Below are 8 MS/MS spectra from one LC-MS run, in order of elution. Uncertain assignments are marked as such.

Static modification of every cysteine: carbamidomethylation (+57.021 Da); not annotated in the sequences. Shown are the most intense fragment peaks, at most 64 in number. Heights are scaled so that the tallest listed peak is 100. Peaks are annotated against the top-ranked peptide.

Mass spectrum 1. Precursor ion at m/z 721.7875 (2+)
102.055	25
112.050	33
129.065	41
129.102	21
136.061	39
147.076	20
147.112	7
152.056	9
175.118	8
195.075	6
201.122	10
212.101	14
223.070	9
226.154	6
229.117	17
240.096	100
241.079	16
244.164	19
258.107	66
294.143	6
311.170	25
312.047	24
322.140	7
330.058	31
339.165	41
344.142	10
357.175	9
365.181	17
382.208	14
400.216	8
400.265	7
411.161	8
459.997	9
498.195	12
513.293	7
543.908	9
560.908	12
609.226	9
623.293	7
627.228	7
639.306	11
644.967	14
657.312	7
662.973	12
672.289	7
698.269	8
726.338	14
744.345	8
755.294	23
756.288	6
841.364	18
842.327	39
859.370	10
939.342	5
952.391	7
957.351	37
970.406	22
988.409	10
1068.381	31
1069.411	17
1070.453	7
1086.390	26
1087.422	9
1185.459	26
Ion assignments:
| m/z | ion |
|---|---|
| 147.11 | y1 |
| 244.16 | y2 |
| 411.16 | y3 |
| 498.20 | y4 |
| 698.27 | y6 |
| 755.29 | y7 |
| 842.33 | y8 |
| 957.35 | y9 |
| 1086.39 | y10 |
| 1185.46 | y11 |
| 258.11 | b2 |
| 357.18 | b3 |
| 129.10 | y1-18 |
| 226.15 | y2-18 |
| 400.22 | y4-98 |
| 609.23 | y5-18 |
| 657.31 | y7-98 |
| 744.35 | y8-98 |
| 859.37 | y9-98 |
| 939.34 | y9-18 |
| 988.41 | y10-98 |
| 1068.38 | y10-18 |
| 240.10 | b2-18 |
| 241.08 | b2-17 |
| 339.17 | b3-18 |
| 102.06 | a1 |
| 129.07 | int GA |
| 201.12 | int VE-28 |
| 229.12 | int VE |
| 344.14 | int VED |
First choice: EQVEDSGAESS(ph)PK
Assignment confidence: 0.98
Modified residues: phosphorylation on S11 | Precursor error: -0.4 ppm | Intensity explained: 59% | Species: Rattus norvegicus

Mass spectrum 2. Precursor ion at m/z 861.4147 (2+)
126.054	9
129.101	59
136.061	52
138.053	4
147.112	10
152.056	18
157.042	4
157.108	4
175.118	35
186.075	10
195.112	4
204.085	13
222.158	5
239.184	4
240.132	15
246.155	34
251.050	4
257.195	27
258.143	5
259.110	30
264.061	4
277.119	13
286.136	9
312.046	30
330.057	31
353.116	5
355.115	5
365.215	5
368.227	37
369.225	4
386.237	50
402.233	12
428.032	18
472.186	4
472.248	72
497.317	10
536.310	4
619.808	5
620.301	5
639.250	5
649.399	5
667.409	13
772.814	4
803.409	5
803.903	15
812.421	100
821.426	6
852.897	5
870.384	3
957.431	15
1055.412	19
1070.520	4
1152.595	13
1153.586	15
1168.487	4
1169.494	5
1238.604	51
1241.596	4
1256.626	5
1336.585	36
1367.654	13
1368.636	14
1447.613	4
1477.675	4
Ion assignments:
| m/z | ion |
|---|---|
| 175.12 | y1 |
| 246.16 | y2 |
| 472.25 | y4 |
| 639.25 | y5 |
| 1055.41 | y9 |
| 1168.49 | y10 |
| 1336.59 | y12 |
| 257.20 | b2 |
| 386.24 | b3 |
| 667.41 | b6 |
| 157.11 | y1-18 |
| 957.43 | y9-98 |
| 1070.52 | y10-98 |
| 1238.60 | y12-98 |
| 619.81 | y12-98^2+ |
| 1367.65 | y13-98 |
| 1447.61 | y13-18 |
| 239.18 | b2-18 |
| 368.23 | b3-18 |
| 536.31 | b5-18 |
| 649.40 | b6-18 |
| 1152.60 | b11-98 |
| 812.42 | parent-98^2+ |
| 852.90 | parent-17^2+ |
| 240.13 | int KE-18 |
| 258.14 | int KE |
| 1169.49 | y10 13C |
First choice: KKEPAISSQNS(ph)PEAR
Assignment confidence: 0.95
Modified residues: phosphorylation on S11 | Precursor error: +0.2 ppm | Intensity explained: 56% | Species: Rattus norvegicus

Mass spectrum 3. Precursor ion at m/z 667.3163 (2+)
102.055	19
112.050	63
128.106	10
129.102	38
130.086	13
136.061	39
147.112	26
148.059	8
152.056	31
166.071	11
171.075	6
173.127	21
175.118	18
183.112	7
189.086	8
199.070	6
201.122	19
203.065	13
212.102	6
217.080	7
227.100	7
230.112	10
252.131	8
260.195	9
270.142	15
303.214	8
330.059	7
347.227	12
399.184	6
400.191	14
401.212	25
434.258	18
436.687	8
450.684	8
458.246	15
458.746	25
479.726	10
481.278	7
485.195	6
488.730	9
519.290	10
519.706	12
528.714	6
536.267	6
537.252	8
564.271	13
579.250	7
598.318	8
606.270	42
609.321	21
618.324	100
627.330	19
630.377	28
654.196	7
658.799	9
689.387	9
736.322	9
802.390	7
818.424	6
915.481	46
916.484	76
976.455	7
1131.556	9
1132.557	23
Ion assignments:
| m/z | ion |
|---|---|
| 147.11 | y1 |
| 260.20 | y2 |
| 347.23 | y3 |
| 434.26 | y4 |
| 630.38 | y6 |
| 400.19 | b3 |
| 537.25 | b4 |
| 450.68 | b7^2+ |
| 129.10 | y1-18 |
| 130.09 | y1-17 |
| 606.27 | b5-98 |
| 802.39 | b7-98 |
| 485.20 | b8-18^2+ |
| 976.46 | b9-98 |
| 488.73 | b9-98^2+ |
| 528.71 | b9-18^2+ |
| 618.32 | parent-98^2+ |
| 658.80 | parent-17^2+ |
| 102.06 | Imm-E |
First choice: NERHS(ph)PVSSIK
Assignment confidence: 0.99
Modified residues: phosphorylation on S5 | Precursor error: -0.5 ppm | Intensity explained: 35%

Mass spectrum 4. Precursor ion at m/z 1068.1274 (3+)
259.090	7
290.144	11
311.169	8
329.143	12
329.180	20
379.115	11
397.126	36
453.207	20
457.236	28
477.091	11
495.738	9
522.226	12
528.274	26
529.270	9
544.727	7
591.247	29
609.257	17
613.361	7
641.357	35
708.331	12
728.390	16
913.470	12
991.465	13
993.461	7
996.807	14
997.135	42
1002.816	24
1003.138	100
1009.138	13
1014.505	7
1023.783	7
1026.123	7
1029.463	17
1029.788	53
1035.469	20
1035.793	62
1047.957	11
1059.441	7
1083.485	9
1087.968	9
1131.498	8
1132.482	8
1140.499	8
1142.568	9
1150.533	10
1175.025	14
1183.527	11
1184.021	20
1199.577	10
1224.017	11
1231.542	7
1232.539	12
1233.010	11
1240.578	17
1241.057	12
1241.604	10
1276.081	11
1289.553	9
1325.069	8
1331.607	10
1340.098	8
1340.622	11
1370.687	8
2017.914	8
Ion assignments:
| m/z | ion |
|---|---|
| 290.14 | y2 |
| 453.21 | y3 |
| 329.18 | b3 |
| 457.24 | b5 |
| 528.27 | b6 |
| 641.36 | b7 |
| 728.39 | b8 |
| 913.47 | b10 |
| 1014.51 | b11 |
| 1142.57 | b13 |
| 1370.69 | b15 |
| 522.23 | y4-98 |
| 609.26 | y5-98 |
| 708.33 | y6-98 |
| 544.73 | y9-98^2+ |
| 311.17 | b3-18 |
| 1199.58 | b26-98^2+ |
| 613.36 | a7 |
| 1035.47 | parent-98^3+ |
| 329.14 | int AEGA |
First choice: KAEGAALSNATGAVESTSQAGDRGS(ph)VSS(ph)YDR
Assignment confidence: 0.85
Not ruled out: KAEGAALSNATGAVESTS(ph)QAGDRGSVSS(ph)YDR, 0.05
The doubt is over which residue is modified.
Modified residues: phosphorylation on S25 and phosphorylation on S28 | Precursor error: -0.3 ppm | Intensity explained: 29% | Species: Rattus norvegicus

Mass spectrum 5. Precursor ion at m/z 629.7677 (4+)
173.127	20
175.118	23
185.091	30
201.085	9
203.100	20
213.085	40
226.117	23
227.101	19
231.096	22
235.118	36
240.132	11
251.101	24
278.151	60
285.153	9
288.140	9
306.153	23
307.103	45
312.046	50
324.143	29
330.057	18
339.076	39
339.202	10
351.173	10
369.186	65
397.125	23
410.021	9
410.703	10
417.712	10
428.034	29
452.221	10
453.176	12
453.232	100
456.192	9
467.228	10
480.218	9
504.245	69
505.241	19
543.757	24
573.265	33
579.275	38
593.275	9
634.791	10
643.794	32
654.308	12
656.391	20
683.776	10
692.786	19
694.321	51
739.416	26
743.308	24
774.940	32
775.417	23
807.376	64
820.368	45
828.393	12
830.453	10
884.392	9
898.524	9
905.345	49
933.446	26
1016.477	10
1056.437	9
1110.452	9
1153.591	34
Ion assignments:
| m/z | ion |
|---|---|
| 278.15 | y2 |
| 504.25 | y4 |
| 905.35 | y7 |
| 453.18 | y7^2+ |
| 692.79 | y12^2+ |
| 743.31 | y13^2+ |
| 306.15 | b3 |
| 593.28 | b5 |
| 573.27 | y5-98 |
| 807.38 | y7-98 |
| 543.76 | y10-98^2+ |
| 579.28 | y11-98^2+ |
| 643.79 | y12-98^2+ |
| 683.78 | y12-18^2+ |
| 694.32 | y13-98^2+ |
| 288.14 | b5-18^2+ |
| 820.37 | b8-98 |
| 933.45 | b9-98 |
| 467.23 | b9-98^2+ |
| 351.17 | int AAAH |
First choice: APHWTS(ph)ASLTEAAAHPHS(ph)PEMK
Assignment confidence: 0.80
Not ruled out: APHWTSAS(ph)LTEAAAHPHS(ph)PEMK, 0.10; APHWT(ph)SASLTEAAAHPHS(ph)PEMK, 0.05
The doubt is over which residue is modified.
Species: Rattus norvegicus

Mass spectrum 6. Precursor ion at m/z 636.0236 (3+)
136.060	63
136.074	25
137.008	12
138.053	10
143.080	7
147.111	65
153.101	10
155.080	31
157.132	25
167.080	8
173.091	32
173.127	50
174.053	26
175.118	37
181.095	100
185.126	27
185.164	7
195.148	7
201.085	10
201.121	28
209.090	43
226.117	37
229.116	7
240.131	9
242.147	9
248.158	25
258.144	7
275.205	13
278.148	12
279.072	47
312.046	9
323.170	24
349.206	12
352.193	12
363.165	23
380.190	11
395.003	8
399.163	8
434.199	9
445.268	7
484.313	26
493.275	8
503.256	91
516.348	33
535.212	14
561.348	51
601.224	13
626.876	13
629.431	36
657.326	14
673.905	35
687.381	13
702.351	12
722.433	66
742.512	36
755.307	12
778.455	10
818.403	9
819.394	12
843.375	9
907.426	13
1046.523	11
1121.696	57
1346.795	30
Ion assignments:
| m/z | ion |
|---|---|
| 147.11 | y1 |
| 275.21 | y2 |
| 516.35 | y4 |
| 629.43 | y5 |
| 742.51 | y6 |
| 484.31 | y8^2+ |
| 1121.70 | y10 |
| 561.35 | y10^2+ |
| 1346.80 | y13 |
| 673.91 | y13^2+ |
| 722.43 | y14^2+ |
| 185.13 | b2 |
| 687.38 | b8-98 |
| 157.13 | a2 |
| 226.12 | int PGA |
| 323.17 | int PPGA |
| 380.19 | int PGPQ |
| 493.28 | int PGPQI |
First choice: ALPT(ph)PPGAPGPQIILQKK
Assignment confidence: 0.99
Modified residues: phosphorylation on T4 | Precursor error: +0.0 ppm | Intensity explained: 39% | Species: Rattus norvegicus

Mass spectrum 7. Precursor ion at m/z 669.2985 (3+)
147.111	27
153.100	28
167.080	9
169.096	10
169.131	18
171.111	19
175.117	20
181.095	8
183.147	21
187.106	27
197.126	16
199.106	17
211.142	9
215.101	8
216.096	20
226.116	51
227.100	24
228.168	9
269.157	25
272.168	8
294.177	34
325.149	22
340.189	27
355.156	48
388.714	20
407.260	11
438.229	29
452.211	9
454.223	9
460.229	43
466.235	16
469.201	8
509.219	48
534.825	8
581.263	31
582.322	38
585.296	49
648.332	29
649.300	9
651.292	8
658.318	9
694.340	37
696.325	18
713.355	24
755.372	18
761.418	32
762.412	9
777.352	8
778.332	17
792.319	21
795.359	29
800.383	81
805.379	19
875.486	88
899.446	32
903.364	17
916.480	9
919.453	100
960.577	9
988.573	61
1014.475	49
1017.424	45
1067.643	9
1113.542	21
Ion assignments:
| m/z | ion |
|---|---|
| 147.11 | y1 |
| 294.18 | y2 |
| 438.23 | y4 |
| 585.30 | y5 |
| 713.36 | y6 |
| 800.38 | y7 |
| 899.45 | y8 |
| 1014.48 | y9 |
| 1113.54 | y10 |
| 171.11 | b2 |
| 696.33 | y6-17 |
| 153.10 | b2-18 |
| 325.15 | b4-18 |
| 469.20 | b6-98 |
| 795.36 | b9-98 |
First choice: LGGDGS(ph)PTQVDVSQFGSFK
Assignment confidence: 0.80
Not ruled out: LGGDGSPT(ph)QVDVSQFGSFK, 0.10
The doubt is over which residue is modified.
Species: Rattus norvegicus

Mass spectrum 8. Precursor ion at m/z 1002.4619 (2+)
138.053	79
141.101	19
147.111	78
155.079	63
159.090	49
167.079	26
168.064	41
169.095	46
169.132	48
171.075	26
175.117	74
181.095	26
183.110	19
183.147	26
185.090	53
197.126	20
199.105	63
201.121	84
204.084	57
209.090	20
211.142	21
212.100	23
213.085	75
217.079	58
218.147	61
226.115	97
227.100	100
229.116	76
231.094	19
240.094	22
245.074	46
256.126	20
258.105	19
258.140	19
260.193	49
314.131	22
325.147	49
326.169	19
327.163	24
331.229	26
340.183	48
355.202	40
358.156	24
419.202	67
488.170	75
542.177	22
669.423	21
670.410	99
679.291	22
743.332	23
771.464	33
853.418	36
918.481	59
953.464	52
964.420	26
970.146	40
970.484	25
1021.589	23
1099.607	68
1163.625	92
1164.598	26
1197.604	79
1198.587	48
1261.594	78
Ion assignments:
| m/z | ion |
|---|---|
| 175.12 | y1 |
| 419.20 | y3 |
| 964.42 | y8 |
| 1261.59 | y11 |
| 245.07 | b2 |
| 488.17 | b4 |
| 743.33 | b7 |
| 953.46 | b9 |
| 355.20 | y3-64 |
| 1163.63 | y11-98 |
| 217.08 | a2 |
| 159.09 | Imm-W |
First choice: DEWGLAAPISPGPLT(ph)PM(ox)R
Assignment confidence: 0.80
Not ruled out: DEWGLAAPIS(ph)PGPLTPM(ox)R, 0.10
The doubt is over which residue is modified.
Species: Rattus norvegicus

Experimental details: Organisms in this study: Macaca mulatta and Rattus norvegicus. Digestion protease: trypsin. Spectrometer: Q Exactive.